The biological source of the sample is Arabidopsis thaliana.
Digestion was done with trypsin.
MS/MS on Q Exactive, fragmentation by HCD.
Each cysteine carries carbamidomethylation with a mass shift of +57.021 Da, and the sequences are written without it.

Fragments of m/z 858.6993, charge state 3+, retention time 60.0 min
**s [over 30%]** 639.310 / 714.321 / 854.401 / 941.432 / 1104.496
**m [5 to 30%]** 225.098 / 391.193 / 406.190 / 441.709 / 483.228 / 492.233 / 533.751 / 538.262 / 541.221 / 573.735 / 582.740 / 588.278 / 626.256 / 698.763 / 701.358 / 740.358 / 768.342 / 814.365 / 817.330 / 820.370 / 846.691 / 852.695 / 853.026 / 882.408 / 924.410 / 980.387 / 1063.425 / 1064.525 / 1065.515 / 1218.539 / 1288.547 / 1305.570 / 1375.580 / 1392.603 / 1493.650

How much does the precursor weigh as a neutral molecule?
2573.076 Da; that is (m/z − 1.00728) times 3.

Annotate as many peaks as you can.
  391.193 y(3) +TDR
  538.262 y(4) +F
  639.310 y(5) +T
  740.358 y(6) +T
  854.401 y(7) +N
  941.432 y(8) +S
  1104.496 y(9) +Y
  1218.539 y(10) +N
  1305.570 y(11) +S
  1392.603 y(12) +S
  1493.650 y(13) +T
  225.098 b(2) +HS
  588.278 b(5) +YTV
  980.387 b(9)
  541.221 b(10)^2 +T
  817.330 b(15)^2
  924.410 y(8)-NH3
  1288.547 y(11)-NH3
  1375.580 y(12)-NH3
  714.321 b(7)-H3PO4
  406.190 b(8)-H3PO4^2
  882.408 b(9)-H3PO4
  441.709 b(9)-H3PO4^2
  1063.425 b(10)-H2O
  492.233 b(10)-H3PO4^2
  582.740 b(11)-H2O^2
  626.256 b(12)-H2O^2
  768.342 b(15)-H3PO4^2
  852.695 p-H2O^3
  853.026 p-NH3^3

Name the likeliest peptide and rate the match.
- HSYTVGS[Phospho]PATTSSNYSNTTFTDR, confident, 98%

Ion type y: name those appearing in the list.
y3, y4, y5, y6, y7, y8, y9, y10, y11, y12 and y13.